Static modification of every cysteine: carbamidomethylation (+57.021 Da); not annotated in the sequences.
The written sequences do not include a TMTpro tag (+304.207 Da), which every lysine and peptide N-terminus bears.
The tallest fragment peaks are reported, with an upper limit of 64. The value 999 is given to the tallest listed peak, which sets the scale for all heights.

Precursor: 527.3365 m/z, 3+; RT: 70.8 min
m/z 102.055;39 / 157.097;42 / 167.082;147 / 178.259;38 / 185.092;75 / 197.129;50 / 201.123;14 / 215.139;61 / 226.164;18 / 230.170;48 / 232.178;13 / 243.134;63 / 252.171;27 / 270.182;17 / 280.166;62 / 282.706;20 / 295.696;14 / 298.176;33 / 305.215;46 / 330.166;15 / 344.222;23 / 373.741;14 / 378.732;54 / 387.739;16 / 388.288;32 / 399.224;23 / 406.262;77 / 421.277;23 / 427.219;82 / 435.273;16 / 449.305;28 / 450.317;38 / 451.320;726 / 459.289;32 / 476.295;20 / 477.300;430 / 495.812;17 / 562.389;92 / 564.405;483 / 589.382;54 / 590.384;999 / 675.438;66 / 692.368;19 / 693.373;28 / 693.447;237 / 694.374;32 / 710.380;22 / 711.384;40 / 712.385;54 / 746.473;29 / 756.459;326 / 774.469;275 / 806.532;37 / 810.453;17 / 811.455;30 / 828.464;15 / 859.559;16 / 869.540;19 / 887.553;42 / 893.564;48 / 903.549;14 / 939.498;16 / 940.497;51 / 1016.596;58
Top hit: TALPSLELK
Probability correct: 99%
Precursor mass error: +2.2 ppm | Share of listed intensity explained: 85% | Bond coverage: 8 of 8 | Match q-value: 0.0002 | Source protein: ATP synthase subunit s, mitochondrial (Dmac2l, Q9CRA7) | Location: 188-196 | Taxon: Mus musculus | Residues the ladder does not order: none
Fragment matches:
m/z 102.055;39 [E immonium] / 157.097;42 [internal PS-CO] / 167.082;147 [internal PS-H2O] / 178.259;38 [?] / 185.092;75 [internal PS] / 197.129;50 [?] / 201.123;14 [internal SL] / 215.139;61 [internal LE-CO] / 226.164;18 [y1(2+)] / 230.170;48 [?] / 232.178;13 [?] / 243.134;63 [internal LE] / 252.171;27 [?] / 270.182;17 [?] / 280.166;62 [internal LPS-H2O] / 282.706;20 [y2(2+)] / 295.696;14 [?] / 298.176;33 [internal LPS] / 305.215;46 [cleaved tag] / 330.166;15 [internal SLE] / 344.222;23 [?] / 373.741;14 [?] / 378.732;54 [?] / 387.739;16 [?] / 388.288;32 [?] / 399.224;23 [?] / 406.262;77 [b1] / 421.277;23 [?] / 427.219;82 [internal PSLE] / 435.273;16 [?] / 449.305;28 [a2] / 450.317;38 [?] / 451.320;726 [y1] / 459.289;32 [b2-H2O] / 476.295;20 [?] / 477.300;430 [b2] / 495.812;17 [y6(2+)] / 562.389;92 [a3] / 564.405;483 [y2] / 589.382;54 [?] / 590.384;999 [b3] / 675.438;66 [y3-H2O] / 692.368;19 [?] / 693.373;28 [?] / 693.447;237 [y3] / 694.374;32 [?] / 710.380;22 [?] / 711.384;40 [?] / 712.385;54 [?] / 746.473;29 [a5] / 756.459;326 [b5-H2O] / 774.469;275 [b5] / 806.532;37 [y4] / 810.453;17 [?] / 811.455;30 [?] / 828.464;15 [?] / 859.559;16 [a6] / 869.540;19 [b6-H2O] / 887.553;42 [b6] / 893.564;48 [y5] / 903.549;14 [?] / 939.498;16 [?] / 940.497;51 [?] / 1016.596;58 [b7]

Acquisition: Derived from Mus musculus. Conditions of this sample: material: heart. The peptides result from digestion with trypsin. The measurements used Orbitrap Fusion Lumos as the mass spectrometer and HCD for fragmentation.